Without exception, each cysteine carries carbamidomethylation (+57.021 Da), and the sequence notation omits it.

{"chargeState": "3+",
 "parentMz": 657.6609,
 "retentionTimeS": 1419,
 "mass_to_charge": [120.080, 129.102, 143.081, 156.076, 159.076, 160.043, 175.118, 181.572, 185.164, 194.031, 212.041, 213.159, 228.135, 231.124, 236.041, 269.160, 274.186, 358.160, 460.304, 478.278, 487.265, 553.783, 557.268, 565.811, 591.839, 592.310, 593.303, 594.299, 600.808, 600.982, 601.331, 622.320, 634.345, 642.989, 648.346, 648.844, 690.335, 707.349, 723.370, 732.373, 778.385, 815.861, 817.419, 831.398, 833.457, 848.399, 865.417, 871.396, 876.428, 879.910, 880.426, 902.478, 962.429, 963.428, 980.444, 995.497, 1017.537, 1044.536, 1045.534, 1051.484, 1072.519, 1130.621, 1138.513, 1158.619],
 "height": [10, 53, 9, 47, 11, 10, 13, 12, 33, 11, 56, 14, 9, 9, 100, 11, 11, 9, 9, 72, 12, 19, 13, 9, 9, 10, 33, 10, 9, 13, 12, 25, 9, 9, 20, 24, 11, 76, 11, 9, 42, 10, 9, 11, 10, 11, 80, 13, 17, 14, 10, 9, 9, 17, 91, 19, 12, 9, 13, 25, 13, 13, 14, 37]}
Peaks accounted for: 175.118 [y1+ +R], 274.186 [y2+ +V], 478.278 [y4+ +GF], 593.303 [y5+ +D], 707.349 [y6+ +N], 778.385 [y7+ +A], 865.417 [y8+ +S], 980.444 [y9+ +D], 1051.484 [y10+ +A], 1138.513 [y11+ +S], 815.861 [y16++], 879.910 [y17++ +K], 213.159 [b2+ +VL], 833.457 [b8+], 553.783 [b11++ +SAD], 962.429 [y9-H2O+], 871.396 [y17-NH3++], 460.304 [b4-H2O+], 902.478 [b9-H2O+], 487.265 [b10-H2O++], 185.164 [a2+], 159.076 [int SA], 120.080 [immonium F]
ID: VLKHSGPNSADSANDGFVR [99%]
Elemental formula: C83H131N27O29
Calculated mass: 1969.9606 Da
Bond coverage: 12 of 18
Taxon: Homo sapiens
Precursor neutral mass: 1969.961 Da
Termini: one end was not made by the enzyme
Order not shown by the fragments: V1-L2, H4-N8, G16-F17

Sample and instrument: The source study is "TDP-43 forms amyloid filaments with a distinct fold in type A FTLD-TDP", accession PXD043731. The sample is from Homo sapiens. Proteolysis: chymotrypsin. MS/MS on Orbitrap Eclipse, fragmentation by HCD.